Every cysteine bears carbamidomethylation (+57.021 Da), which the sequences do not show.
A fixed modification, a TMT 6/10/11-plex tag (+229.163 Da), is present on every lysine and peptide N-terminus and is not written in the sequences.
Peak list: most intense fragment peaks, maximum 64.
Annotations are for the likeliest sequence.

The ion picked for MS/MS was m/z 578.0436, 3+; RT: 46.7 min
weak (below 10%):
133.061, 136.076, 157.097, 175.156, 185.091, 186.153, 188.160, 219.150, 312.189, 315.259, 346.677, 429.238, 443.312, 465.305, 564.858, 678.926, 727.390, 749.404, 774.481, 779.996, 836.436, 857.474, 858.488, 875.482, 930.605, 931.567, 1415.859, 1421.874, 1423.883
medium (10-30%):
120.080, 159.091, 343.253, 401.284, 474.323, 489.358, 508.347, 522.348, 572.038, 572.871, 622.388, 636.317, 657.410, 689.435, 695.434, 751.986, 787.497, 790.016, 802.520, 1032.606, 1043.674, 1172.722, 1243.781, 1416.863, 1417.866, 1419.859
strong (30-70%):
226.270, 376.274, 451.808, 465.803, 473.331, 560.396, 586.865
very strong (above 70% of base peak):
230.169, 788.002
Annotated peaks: y(1) +K = 376.274 | y(2) +L = 489.358 | y(3) +A = 560.396 | y(4) +E = 689.435 | y(5) +I = 802.520 | y(6) +E = 931.567 | y(7) +T = 1032.606 | y(8)^2 +K = 695.434 | b(1) +I = 343.253 | b(3)^2 +KT = 401.284 | b(4) +E = 930.605 | b(4)^2 = 465.803 | b(5) +I = 1043.674 | b(5)^2 = 522.348 | b(6) +E = 1172.722 | b(6)^2 = 586.865 | b(7) +A = 1243.781 | b(7)^2 = 622.388 | b(8)^2 +L = 678.926 | a(1) = 315.259 | prec-H2O^3 = 572.038 | intact tag = 230.169
Possible identities:
#1 IKTEIEALK - 50%
#2 LKTEIEALK - 50%
These differ only by I and L, which have the same mass.
Precursor neutral mass: 1731.109 Da

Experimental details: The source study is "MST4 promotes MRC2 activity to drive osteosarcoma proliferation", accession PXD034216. This one is from Homo sapiens. Sample conditions: strain: SaOS-2; material: osteosarcoma cells; tmt mix: MST4 overexpression and empty vector control, three replicates each. Peptides were produced with trypsin as the protease. How were the spectra acquired? On Orbitrap Fusion, using HCD.